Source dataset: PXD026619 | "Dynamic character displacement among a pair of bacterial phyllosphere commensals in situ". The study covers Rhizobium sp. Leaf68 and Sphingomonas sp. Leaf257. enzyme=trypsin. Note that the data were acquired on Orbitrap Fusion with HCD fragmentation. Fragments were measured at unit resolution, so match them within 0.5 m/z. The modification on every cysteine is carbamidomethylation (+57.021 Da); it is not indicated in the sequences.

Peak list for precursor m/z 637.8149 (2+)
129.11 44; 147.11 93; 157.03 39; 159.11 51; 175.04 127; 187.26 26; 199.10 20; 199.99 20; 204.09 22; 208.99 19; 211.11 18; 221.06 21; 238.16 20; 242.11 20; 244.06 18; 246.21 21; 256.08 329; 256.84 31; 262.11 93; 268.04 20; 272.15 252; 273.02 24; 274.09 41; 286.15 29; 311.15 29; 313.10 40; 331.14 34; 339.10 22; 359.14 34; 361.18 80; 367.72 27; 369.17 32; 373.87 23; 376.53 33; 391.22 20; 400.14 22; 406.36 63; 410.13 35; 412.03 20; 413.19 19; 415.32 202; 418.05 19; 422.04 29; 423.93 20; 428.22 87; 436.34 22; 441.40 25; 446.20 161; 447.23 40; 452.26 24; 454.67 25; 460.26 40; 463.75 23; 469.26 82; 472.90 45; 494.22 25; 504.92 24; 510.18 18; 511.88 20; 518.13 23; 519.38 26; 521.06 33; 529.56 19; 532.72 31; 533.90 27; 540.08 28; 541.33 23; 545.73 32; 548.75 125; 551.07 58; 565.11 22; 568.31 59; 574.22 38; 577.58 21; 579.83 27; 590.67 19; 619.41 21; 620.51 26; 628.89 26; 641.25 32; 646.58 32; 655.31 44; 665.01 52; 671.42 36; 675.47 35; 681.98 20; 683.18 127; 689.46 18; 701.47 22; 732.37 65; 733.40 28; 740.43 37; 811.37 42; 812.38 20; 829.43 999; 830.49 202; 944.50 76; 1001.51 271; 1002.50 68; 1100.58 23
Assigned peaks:
mz,ion
262.11,y2 +DK
361.18,y3 +V
460.26,y4 +V
574.22,y5 +N
732.37,y7 +GT
829.43,y8 +P
415.32,y8^2
944.50,y9 +D
1001.51,y10 +G
1100.58,y11 +V
175.04,b2 +SS
274.09,b3 +V
331.14,b4 +G
446.20,b5 +D
129.11,y1-18
157.03,b2-18
256.08,b3-18
313.10,b4-18
428.22,b5-18
683.18,b8-18
246.21,a3
147.11,y1 or a2
447.23,b5 M+1
733.40,y7 M+1
830.49,y8 M+1
1002.50,y10 M+1
ID: SSVGDPGTNVVDK [99%]
Theoretical neutral mass: 1273.6150 Da
Precursor mass error: +0.2 ppm
Matched intensity: 58%
Bonds covered: 9 of 12
Observed mass: 1273.615 Da
Order taken from the database: G7-T8, D12-K13